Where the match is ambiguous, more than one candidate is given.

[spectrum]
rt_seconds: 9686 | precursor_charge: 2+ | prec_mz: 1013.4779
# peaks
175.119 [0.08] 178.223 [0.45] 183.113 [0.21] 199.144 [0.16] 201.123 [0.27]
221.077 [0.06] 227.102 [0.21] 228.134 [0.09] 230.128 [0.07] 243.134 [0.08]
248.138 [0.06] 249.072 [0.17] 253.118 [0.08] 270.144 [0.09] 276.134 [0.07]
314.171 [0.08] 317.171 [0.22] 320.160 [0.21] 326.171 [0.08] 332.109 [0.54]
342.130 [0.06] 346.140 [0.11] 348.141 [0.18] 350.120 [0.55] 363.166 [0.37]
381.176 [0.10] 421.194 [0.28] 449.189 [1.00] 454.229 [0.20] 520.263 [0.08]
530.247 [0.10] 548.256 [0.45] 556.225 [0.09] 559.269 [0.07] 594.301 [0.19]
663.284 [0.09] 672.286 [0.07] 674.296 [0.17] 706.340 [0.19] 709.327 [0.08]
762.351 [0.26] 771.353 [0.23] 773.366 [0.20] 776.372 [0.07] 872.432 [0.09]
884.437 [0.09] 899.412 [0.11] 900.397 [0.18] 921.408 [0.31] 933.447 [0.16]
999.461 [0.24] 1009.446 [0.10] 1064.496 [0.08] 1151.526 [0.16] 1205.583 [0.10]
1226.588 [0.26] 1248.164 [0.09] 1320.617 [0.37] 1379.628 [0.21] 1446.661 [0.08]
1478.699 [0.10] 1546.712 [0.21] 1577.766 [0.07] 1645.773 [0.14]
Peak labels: 253.118 y2, 381.176 y3, 706.340 y6, 1064.496 y9, 1151.526 y10, 1379.628 y12, 1478.699 y13, 1577.766 y14, 201.123 b2, 350.120 b3, 449.189 b4, 548.256 b5, 762.351 b7, 1205.583 b11, 1320.617 b12, 1546.712 b14, 1645.773 b15, 363.166 y3-H2O, 183.113 b2-H2O, 332.109 b3-H2O, 530.247 b5-H2O, 421.194 a4, 520.263 a5, 199.144 internal VV, 221.077 internal C(mmts)V-CO, 227.102 internal PE, 228.134 internal VQ, 248.138 internal QF-CO, 249.072 internal C(mmts)V, 276.134 internal QF, 314.171 internal VVD, 326.171 internal PEV, 342.130 internal DPE, 348.141 internal C(mmts)VV, 454.229 internal PEVQ
Sequences that fit:
1. VTC(mmts)VVVDISKDDPEVQFS - secure
Mods: methylthio (MMTS) blocking on C3 | Mass error: -1.1 ppm | Share of listed intensity explained: 63% | Backbone bonds with an ion: 13 of 17 | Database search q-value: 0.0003 | Neutral mass: 2024.941 Da | Residues whose order the peaks leave open: V1-T2, K10-D11, P13-E14, F17-S18

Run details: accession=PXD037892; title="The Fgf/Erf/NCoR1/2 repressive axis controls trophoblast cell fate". organism=Mus musculus. Protease: trypsin. Precursors were fragmented using HCD.